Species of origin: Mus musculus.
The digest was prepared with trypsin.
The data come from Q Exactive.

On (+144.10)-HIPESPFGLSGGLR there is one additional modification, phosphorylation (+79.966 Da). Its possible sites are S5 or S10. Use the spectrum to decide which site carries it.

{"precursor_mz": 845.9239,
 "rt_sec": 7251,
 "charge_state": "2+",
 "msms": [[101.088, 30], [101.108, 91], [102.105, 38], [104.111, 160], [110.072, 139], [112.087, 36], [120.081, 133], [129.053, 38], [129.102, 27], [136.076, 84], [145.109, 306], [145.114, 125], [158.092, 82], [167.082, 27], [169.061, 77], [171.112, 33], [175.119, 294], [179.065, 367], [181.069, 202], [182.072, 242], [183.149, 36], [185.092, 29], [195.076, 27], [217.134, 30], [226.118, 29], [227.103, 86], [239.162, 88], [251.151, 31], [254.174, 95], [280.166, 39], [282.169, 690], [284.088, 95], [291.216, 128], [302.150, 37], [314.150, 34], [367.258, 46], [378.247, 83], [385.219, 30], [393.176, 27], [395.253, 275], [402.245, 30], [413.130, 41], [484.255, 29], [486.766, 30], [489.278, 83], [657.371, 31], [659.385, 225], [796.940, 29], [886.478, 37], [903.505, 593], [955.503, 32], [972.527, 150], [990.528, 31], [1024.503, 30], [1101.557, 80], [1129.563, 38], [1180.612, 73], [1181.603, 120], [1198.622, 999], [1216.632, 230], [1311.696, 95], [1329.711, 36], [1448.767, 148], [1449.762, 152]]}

A fit to y5 at 489.278, y7 at 659.385 and y9 at 903.505 is obtained with S5 and not with S10. Site: S5. Peptide: (+144.10)-HIPES(+79.97)PFGLSGGLR.

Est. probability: 99%
Fragment ions:
110.072: immonium H
112.087: immonium R-NH3
120.081: immonium F
145.109: intact tag
158.092: y1-NH3
171.112: int. GL
175.119: y1
227.103: int. PE
254.174: a1
282.169: b1
302.150: int. PFG
367.258: a2
385.219: y4-NH3
395.253: b2
402.245: y4
486.766: y10-H3PO4++
489.278: y5
659.385: y7
796.940: prec-H3PO4++
886.478: y9-NH3
903.505: y9
972.527: y10-H3PO4
1198.622: y12-H3PO4
1311.696: y13-H3PO4